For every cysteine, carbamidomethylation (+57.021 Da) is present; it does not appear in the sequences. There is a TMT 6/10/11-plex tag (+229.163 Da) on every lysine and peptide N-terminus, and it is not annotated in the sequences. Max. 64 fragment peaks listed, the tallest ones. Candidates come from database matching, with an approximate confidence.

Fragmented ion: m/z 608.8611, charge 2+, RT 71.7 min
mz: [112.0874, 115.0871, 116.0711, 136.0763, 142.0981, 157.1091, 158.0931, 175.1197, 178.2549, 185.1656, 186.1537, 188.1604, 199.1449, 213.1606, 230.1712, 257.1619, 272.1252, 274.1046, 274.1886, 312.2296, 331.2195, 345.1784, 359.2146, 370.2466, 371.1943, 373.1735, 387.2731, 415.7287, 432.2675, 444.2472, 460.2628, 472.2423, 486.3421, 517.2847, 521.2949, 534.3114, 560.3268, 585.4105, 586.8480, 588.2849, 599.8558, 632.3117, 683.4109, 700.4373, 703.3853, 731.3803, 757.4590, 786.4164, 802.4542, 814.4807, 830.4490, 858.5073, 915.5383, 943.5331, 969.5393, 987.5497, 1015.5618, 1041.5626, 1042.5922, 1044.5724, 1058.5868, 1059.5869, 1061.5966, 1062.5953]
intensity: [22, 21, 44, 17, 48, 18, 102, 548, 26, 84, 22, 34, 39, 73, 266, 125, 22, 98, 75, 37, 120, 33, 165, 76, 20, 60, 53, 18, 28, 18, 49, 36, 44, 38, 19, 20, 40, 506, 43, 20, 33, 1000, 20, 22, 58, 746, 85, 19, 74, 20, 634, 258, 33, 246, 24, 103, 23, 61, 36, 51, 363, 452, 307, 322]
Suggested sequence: ETGDVVLVR
Match confidence: 0.99
Mods: only the fixed ones; Calculated mass: 1215.7026 Da; Error: +4.2 ppm; Intensity explained: 72%; Bond coverage: 8 of 8; Protein's organism: Desulfitobacterium hafniense
Ion assignments:
112.0874 → imm(R-NH3)
157.1091 → y1-H2O
158.0931 → y1-NH3
175.1197 → y1
185.1656 → internal VL-CO
199.1449 → internal VV
213.1606 → internal VL
230.1712 → whole tag
257.1619 → y2-NH3
272.1252 → internal GDV
274.1046 → internal TGD
274.1886 → y2
312.2296 → internal VVL
331.2195 → a1
359.2146 → b1
370.2466 → y3-NH3
371.1943 → internal GDVV
373.1735 → internal TGDV
387.2731 → y3
432.2675 → a2
460.2628 → b2
486.3421 → y4
517.2847 → b3
585.4105 → y5
599.8558 → p-H2O++
632.3117 → b4
683.4109 → y6-NH3
700.4373 → y6
703.3853 → a5
731.3803 → b5
757.4590 → y7
802.4542 → a6
830.4490 → b6
858.5073 → y8
915.5383 → a7
943.5331 → b7

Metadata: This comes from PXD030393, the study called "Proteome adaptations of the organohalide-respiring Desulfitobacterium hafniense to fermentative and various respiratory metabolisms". Sample from Desulfitobacterium hafniense DCB-2. Digest: trypsin. The mass spectrometer used was Orbitrap Fusion Lumos, with HCD as the fragmentation method.